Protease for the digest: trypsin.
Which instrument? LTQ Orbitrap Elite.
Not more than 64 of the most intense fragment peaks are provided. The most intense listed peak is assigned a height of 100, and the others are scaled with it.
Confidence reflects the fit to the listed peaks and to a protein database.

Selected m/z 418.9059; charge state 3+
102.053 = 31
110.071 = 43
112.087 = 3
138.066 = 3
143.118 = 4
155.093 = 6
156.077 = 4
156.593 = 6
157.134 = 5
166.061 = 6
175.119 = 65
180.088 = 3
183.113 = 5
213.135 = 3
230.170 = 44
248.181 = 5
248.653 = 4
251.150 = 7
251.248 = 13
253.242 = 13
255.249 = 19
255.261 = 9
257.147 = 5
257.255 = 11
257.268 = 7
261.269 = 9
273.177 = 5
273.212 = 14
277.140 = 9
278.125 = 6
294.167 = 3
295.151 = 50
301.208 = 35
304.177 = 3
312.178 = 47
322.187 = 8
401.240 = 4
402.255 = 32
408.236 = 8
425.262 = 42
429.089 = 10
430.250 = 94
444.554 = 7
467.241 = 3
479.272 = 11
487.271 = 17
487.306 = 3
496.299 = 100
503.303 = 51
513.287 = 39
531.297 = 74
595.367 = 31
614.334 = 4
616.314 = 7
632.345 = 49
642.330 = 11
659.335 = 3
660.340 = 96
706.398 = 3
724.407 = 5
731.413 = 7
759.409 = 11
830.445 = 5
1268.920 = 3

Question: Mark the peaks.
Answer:
- 110.071: immonium H
- 112.087: immonium R-NH3
- 156.593: y2^2+
- 175.119: y1
- 213.135: y3^2+
- 230.170: whole tag
- 248.653: y4^2+
- 251.150: internal IH
- 273.212: a1
- 294.167: y2-H2O
- 295.151: y2-NH3
- 301.208: b1
- 312.178: y2
- 322.187: internal AIH
- 402.255: a2
- 408.236: y3-NH3
- 425.262: y3
- 430.250: b2
- 479.272: y4-NH3
- 496.299: y4
- 503.303: a3
- 513.287: b3-H2O
- 531.297: b3
- 595.367: y5
- 632.345: a4
- 642.330: b4-H2O
- 660.340: b4
- 706.398: y6-H2O
- 724.407: y6
- 731.413: a5
- 759.409: b5
- 830.445: b6

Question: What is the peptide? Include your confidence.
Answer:
* (tmt)-AETEVAIHR 0.99

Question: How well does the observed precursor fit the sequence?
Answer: Theoretical m/z 418.9050; mass error +2.2 ppm.

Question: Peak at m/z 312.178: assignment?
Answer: For m/z 312.178, the assignment is y2: the last 2 residues (HR), charge 1+.

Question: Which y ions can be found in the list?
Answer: y1, y2, y3, y4, y5 and y6.